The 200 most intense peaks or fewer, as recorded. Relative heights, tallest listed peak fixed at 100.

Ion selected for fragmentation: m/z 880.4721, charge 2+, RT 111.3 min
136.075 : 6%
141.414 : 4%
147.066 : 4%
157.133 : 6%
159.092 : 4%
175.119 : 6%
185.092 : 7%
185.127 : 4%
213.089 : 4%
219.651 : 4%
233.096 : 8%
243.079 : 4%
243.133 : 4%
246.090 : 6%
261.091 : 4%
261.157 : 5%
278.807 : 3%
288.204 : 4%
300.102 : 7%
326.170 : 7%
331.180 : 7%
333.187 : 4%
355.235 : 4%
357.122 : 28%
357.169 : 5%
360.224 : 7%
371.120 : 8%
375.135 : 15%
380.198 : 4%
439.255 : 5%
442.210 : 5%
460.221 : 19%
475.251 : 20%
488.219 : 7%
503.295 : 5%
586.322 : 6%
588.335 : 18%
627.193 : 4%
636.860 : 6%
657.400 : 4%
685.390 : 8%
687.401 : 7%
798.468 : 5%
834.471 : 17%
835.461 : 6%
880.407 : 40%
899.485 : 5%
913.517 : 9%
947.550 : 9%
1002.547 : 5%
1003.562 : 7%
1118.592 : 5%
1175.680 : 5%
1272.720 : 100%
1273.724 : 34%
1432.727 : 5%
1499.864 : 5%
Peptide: EMGGLPDLLFVIDVNK 70% or EMGGLPDLIFVIDVNK 30%
Precursor neutral mass: 1758.930 Da
Peak assignments under the best match: 185.092 int(PD-CO), 213.089 int(PD), 233.096 a_2, 243.079 b_2-H2O, 246.090 int(MGG), 261.091 b_2, 261.157 y_2, 300.102 b_3-H2O, 326.170 int(LPD), 357.122 b_4-H2O, 360.224 y_3, 375.135 b_4, 439.255 int(LPDL), 460.221 a_5, 475.251 y_4, 488.219 b_5, 586.322 int(PDLLF), 588.335 y_5, 636.860 y_11^2, 685.390 int(PDLLFV), 687.401 y_6, 834.471 y_7, 947.550 y_8, 1175.680 y_10, 1272.720 y_11, 1273.724 y_11 iso1, 1499.864 y_14

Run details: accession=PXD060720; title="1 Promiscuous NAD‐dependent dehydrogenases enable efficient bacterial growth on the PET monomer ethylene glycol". The origin of the sample is Paracoccus denitrificans SD1. Experimental condition: material: cells. Digestion was done with trypsin. Instrument = Orbitrap Exploris 480; fragmentation = HCD.